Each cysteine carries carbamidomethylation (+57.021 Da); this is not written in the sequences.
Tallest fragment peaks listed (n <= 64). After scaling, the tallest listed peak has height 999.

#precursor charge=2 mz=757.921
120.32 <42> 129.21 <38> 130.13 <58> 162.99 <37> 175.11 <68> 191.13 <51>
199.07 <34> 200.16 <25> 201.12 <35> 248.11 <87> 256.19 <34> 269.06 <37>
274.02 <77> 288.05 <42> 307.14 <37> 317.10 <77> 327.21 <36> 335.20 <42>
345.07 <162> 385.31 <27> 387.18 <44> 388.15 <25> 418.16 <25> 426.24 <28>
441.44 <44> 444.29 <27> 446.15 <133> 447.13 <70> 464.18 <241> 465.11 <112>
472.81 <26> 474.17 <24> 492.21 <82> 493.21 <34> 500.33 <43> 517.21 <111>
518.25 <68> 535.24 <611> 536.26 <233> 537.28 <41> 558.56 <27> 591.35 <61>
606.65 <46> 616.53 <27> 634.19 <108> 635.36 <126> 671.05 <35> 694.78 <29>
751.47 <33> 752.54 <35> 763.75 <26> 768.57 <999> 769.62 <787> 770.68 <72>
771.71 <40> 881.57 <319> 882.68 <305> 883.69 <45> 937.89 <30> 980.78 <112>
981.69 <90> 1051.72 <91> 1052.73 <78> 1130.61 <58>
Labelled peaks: y1 +R at 175.11, y3 +IV at 387.18, y4 +I at 500.33, y7 +PGN at 768.57, y8 +I at 881.57, y8^2 at 441.44, y9 +V at 980.78, y10 +A at 1051.72, b1 +[Carbamyl]-F at 191.13, b2 +G at 248.11, b3 +S at 335.20, b4 +E at 464.18, b5 +A at 535.24, b6 +V at 634.19, y2-18 at 256.19, y7-17 at 751.47, b3-18 at 317.10, b4-18 at 446.15, b5-18 at 517.21, a3 at 307.14, b5 isotope at 536.26, y9 isotope at 981.69
Candidates:
* [Carbamyl]-FGSEAVIPGNIIVR (90%)
Modifications: carbamylation on the N-terminus | Share of listed intensity explained: 54% | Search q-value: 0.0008 | Protein match: Large ribosomal subunit protein bL27 (rpmA, A9VYM7) | Protein positions: 26-39 | Taxon: Methylorubrum extorquens | Observed mass: 1513.827 Da

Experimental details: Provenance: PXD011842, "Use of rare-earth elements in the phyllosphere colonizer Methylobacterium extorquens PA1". The sample under study is from Methylorubrum extorquens PA1. The sample: strain: PA1; material: bacterial cells. The protease used was trypsin. Run on Orbitrap Fusion, fragmented with HCD. Fragment m/z values are accurate only to about 0.5.